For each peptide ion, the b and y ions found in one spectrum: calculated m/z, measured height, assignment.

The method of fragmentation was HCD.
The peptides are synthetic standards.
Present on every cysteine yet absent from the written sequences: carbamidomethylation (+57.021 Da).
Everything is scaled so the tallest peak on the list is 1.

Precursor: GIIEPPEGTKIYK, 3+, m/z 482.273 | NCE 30
516.790, 1.000 y9^2
468.263, 0.175 y8^2
935.520, 0.134 y8
1032.572, 0.077 y9
171.113, 0.076 b2
709.424, 0.040 y6
147.113, 0.039 y1
310.176, 0.039 y2
284.197, 0.038 b3
838.467, 0.031 y7
581.311, 0.011 y10^2
637.853, 0.010 y11^2
423.260, 0.010 y3
355.216, 0.003 y6^2

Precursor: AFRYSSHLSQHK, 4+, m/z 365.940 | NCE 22
463.906, 1.000 y11^3
414.883, 0.218 y10^3
418.722, 0.177 y7^2
499.262, 0.066 y4
612.346, 0.051 y5
462.238, 0.045 y8^2
425.204, 0.043 b7^2
375.206, 0.038 y6^2
147.113, 0.032 y1
306.677, 0.027 y5^2
279.484, 0.022 y7^3
284.172, 0.017 y2
543.770, 0.015 y9^2
712.341, 0.012 b6
313.158, 0.011 b5^2
481.746, 0.010 b8^2
625.309, 0.009 b5
438.883, 0.009 b11^3
219.113, 0.009 b2
250.473, 0.008 y6^3
525.262, 0.007 b9^2
283.805, 0.007 b7^3

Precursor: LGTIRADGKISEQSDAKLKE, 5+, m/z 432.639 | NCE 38
276.155, 1.000 y2
148.060, 0.916 y1
688.375, 0.725 y12^2
389.239, 0.669 y3
294.689, 0.487 y5^2
517.334, 0.438 y4
790.430, 0.310 y7
588.372, 0.305 y5
171.113, 0.259 b2
703.398, 0.185 y6
456.767, 0.182 b9^2
912.526, 0.128 b9
259.171, 0.114 y4^2
567.786, 0.098 y10^2
1134.564, 0.089 y10
918.489, 0.075 y8

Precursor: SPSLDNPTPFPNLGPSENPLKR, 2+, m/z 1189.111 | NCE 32
1565.844, 1.000 y14
1321.722, 0.783 y12
997.543, 0.568 y9
939.497, 0.364 y17^2
783.425, 0.313 y14^2
1763.944, 0.312 y16
175.119, 0.307 y1
882.476, 0.306 y16^2
661.365, 0.284 y12^2
614.278, 0.262 b6
500.235, 0.189 b5
812.378, 0.168 b8
513.351, 0.155 y4
627.394, 0.146 y5
940.521, 0.146 y8
1110.627, 0.130 y10
185.092, 0.108 b2
1053.553, 0.088 y19^2
1097.069, 0.087 y20^2
1666.891, 0.087 y15
1468.791, 0.085 y13
1224.670, 0.084 y11
1145.595, 0.078 y21^2
303.214, 0.053 y2
272.124, 0.053 b3
711.331, 0.049 b7
734.899, 0.048 y13^2